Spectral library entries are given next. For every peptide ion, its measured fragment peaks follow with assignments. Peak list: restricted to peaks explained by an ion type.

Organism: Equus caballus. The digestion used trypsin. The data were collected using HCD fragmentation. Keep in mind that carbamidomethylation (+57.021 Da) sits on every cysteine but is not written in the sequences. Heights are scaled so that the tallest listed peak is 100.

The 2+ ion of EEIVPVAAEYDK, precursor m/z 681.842
[143.0811,5] "internal AA"
[147.1129,10] "y1"
[169.1332,23] "internal VP-28"
[197.1283,19] "internal VP"
[201.0869,5] "internal AE"
[231.0972,31] "a2"
[241.0814,26] "b2-18"
[259.0920,100] "b2"
[262.1395,8] "y2"
[268.1651,21] "internal PVA"
[272.1236,9] "internal AAE"
[339.2025,15] "internal PVAA"
[354.1655,21] "b3-18"
[372.1763,27] "b3"
[425.1998,18] "y3"
[446.7232,7] "y8^2"
[468.2448,22] "internal PVAAE"
[536.2346,5] "y4-18"
[554.2443,14] "y4"
[625.2810,17] "y5"
[631.3053,8] "internal PVAAEY"
[696.3183,37] "y6"
[795.3897,13] "y7"
[874.4348,5] "y8-18"
[892.4397,94] "y8"
[991.5046,10] "y9"
How sure: very high, 99%

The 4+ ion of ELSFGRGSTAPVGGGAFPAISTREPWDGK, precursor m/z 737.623
[141.1025,12] "internal AP-28"
[147.1129,11] "y1"
[169.0975,21] "internal AP"
[169.1336,77] "internal PV-28"
[172.0716,11] "internal GGG"
[197.1285,35] "internal PV"
[204.1343,46] "y2"
[215.1390,51] "a2"
[243.1088,32] "internal GGGA"
[243.1341,11] "b2"
[254.1497,12] "internal PVG"
[319.1622,12] "y3"
[602.2941,21] "y5"
[678.8490,73] "y12^2"
[752.3848,18] "y13^2"
[844.9261,10] "b18^2"
[873.4332,43] "y17^2"
[917.4465,21] "b9-18"
[935.4610,18] "b9"
[978.5008,55] "a10"
[988.4861,48] "y8"
[1006.4960,80] "b10"
[1075.5188,39] "y9"
[1188.6014,18] "y10"
[1259.6367,18] "b13"
[1356.6912,100] "y12"
How sure: very high, 99%

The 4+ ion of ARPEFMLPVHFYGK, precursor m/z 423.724
[147.1124,22] "y1"
[169.1337,52] "internal PV-28"
[186.1237,12] "y2-18"
[197.1282,13] "internal PV"
[199.1073,16] "internal PE-28"
[204.1351,28] "y2"
[211.1190,69] "b2-17"
[227.1025,12] "internal PE"
[228.1458,28] "b2"
[237.1344,10] "internal VH"
[257.1392,13] "internal HF-28"
[285.1348,27] "internal HF"
[326.1661,14] "y5^2"
[334.1877,21] "internal PVH"
[367.1992,28] "y3"
[384.2007,11] "internal VHF"
[426.2464,26] "a4"
[454.2401,100] "b4"
[481.2565,17] "internal PVHF"
[514.2659,37] "y4"
[573.3122,34] "a5"
[601.3093,57] "b5"
[651.3240,51] "y5"
[732.3495,33] "b6"
[750.3906,20] "y6"
[847.4485,14] "y7"
How sure: very high, 99%

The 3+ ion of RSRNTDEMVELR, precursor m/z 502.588
[158.0926,32] "y1-17"
[175.1190,100] "y1"
[271.1753,17] "y2-17"
[288.2030,87] "y2"
[357.1686,18] "b6-17^2"
[365.6833,77] "b6^2"
[417.2465,19] "y3"
[430.2038,41] "b7^2"
[495.7255,36] "b8^2"
[497.2538,22] "b4-17"
[516.3148,34] "y4"
[545.2618,17] "b9^2"
[609.7809,37] "b10^2"
[647.3571,22] "y5"
[713.3339,22] "b6-17"
[776.3979,28] "y6"
[842.3711,18] "b7-17"
How sure: very high, 99%